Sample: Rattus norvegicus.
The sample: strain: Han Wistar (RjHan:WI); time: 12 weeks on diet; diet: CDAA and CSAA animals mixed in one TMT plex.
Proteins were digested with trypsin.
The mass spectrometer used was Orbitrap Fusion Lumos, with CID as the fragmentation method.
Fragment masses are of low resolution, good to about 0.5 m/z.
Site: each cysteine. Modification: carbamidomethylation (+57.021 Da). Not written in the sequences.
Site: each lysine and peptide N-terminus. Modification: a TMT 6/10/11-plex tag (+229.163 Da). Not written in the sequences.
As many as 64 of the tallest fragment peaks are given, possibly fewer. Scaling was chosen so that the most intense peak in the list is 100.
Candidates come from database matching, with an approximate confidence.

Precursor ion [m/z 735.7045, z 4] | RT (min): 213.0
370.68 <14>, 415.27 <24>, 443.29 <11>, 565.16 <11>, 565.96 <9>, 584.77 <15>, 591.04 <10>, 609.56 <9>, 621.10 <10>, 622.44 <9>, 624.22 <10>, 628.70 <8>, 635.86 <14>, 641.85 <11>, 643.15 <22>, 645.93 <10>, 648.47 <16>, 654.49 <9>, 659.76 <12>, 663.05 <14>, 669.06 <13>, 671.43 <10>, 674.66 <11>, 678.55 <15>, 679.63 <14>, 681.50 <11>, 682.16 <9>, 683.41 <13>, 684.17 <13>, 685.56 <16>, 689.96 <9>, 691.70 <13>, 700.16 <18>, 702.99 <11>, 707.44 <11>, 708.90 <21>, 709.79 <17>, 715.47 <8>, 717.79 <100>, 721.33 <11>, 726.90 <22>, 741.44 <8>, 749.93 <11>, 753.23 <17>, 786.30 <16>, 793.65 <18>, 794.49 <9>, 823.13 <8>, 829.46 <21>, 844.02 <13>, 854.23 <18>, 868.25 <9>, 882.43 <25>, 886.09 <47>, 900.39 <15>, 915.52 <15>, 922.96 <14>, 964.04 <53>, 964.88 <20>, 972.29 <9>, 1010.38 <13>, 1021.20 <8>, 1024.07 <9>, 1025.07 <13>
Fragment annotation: 829.46 = y_11²⁺ | 886.09 = y_12²⁺ +I | 964.04 = y_14²⁺ +GV | 683.41 = b_5 | 900.39 = b_7 +GC | 641.85 = b_11²⁺ | 443.29 = a_3
Leading candidate: AAVIVGCIGVIAEVDKAALVKR (0.99)
Modifications: only the fixed ones
Molecular formula: C124[13C]12H238N31[15N]3O34S
Precursor error: -2.9 ppm
Cleavages seen: 5 of 21
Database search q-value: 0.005
Species: Rattus norvegicus
Measured neutral mass: 2938.789 Da
Residues whose order the peaks leave open: A1-V5, G6-C7, G9-V10, A12-R22